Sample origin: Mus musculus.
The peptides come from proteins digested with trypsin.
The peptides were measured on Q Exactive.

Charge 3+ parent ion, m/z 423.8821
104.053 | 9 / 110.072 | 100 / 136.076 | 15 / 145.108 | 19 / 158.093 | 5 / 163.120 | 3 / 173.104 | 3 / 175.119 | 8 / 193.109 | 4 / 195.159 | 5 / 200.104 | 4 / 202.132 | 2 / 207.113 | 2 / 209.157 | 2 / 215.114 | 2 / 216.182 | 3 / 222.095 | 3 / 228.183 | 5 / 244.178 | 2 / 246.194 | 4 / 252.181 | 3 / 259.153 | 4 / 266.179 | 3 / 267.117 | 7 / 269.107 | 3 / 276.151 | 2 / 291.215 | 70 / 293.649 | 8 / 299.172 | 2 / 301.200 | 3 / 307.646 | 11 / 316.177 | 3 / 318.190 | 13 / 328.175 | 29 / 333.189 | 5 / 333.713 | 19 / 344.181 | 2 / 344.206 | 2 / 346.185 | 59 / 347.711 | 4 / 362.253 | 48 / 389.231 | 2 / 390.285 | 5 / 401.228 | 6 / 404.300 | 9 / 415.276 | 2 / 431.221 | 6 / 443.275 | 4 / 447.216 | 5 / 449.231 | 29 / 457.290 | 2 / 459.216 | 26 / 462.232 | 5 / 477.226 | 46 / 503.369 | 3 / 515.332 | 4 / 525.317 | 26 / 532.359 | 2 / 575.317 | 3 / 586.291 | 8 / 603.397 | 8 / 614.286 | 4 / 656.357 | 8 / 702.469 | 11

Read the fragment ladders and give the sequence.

Precursor record: m/z 423.8821 | charge 3+ | neutral mass 1268.624 Da.

y series, C-terminal end first, starting from the mass of water plus a proton (19.018):
y1 291.215: +272.197 = K(+144.10)
y2 362.253: +71.038 = A
y3 525.317: +163.064 = Y
y4 656.357: +131.040 = M
From the last y ion to the whole peptide (MH+): 613.27 = a gap, not read here

Stepping through the b ions from the N-terminus, beginning from a proton (1.007):
b1 202.132: +201.125 = G with the terminal +144.10
b2 259.153: +57.021 = G
b3 346.185: +87.032 = S
b4 477.226: +131.041 = M
b5 614.286: +137.060 = H

matched_peptide = [iTRAQ4plex]-GGSMHMYAK[iTRAQ4plex]; calculated_mass = 1268.625 Da.

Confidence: firm, 99%
Assignments: 104.053 = imm(M) | 110.072 = imm(H) | 136.076 = imm(Y) | 145.108 = whole tag | 202.132 = b1 | 259.153 = b2 | 269.107 = MH internal | 291.215 = y1 | 307.646 = b5^2 | 318.190 = a3 | 328.175 = b3-18 | 346.185 = b3 | 362.253 = y2 | 449.231 = a4 | 459.216 = b4-18 | 477.226 = b4 | 525.317 = y3 | 586.291 = a5 | 614.286 = b5 | 656.357 = y4